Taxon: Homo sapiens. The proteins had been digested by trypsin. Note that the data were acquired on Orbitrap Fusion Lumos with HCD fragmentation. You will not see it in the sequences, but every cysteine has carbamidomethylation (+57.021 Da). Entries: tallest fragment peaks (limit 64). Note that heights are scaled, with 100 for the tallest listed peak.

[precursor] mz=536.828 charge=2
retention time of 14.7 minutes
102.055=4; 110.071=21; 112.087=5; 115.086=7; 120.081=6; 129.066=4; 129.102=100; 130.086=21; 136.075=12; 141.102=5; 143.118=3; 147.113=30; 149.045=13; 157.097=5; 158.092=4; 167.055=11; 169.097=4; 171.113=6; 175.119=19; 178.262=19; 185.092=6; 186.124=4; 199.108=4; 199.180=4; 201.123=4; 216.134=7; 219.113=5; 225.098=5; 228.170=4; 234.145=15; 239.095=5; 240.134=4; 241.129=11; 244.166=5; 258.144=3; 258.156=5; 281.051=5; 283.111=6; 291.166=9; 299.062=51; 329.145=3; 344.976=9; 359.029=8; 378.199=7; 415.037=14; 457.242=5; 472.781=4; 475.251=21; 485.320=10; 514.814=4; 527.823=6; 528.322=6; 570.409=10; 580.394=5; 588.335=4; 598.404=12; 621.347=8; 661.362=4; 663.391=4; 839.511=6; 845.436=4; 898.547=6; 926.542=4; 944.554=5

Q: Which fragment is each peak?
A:
147.113  y1 +K
234.145  y2 +S
291.166  y3 +G
378.199  y4 +S
475.251  y5 +P
588.335  y6 +L
258.156  b2 +TR
485.320  b4 +VK
598.404  b5 +L
839.511  b8 +PSG
926.542  b9 +S
129.102  y1-H2O
130.086  y1-NH3
216.134  y2-H2O
457.242  y5-H2O
241.129  b2-NH3
580.394  b5-H2O
570.409  a5
898.547  a9
527.823  prec-H2O²⁺
329.145  internal-PSGS
112.087  immonium R-NH3
528.322  prec-H2O²⁺ isotope

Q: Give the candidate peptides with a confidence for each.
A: TRVKLPSGSK (prob. 99%)

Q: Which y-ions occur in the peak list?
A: y1, y2, y3, y4, y5 and y6.

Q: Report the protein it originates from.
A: Large ribosomal subunit protein uL2 (RPL8, P62917), residues 146 to 155.

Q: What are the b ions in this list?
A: b2, b4, b5, b8 and b9.

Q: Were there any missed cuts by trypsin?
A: The enzyme failed to cut after R2 and K4, giving a count of 2.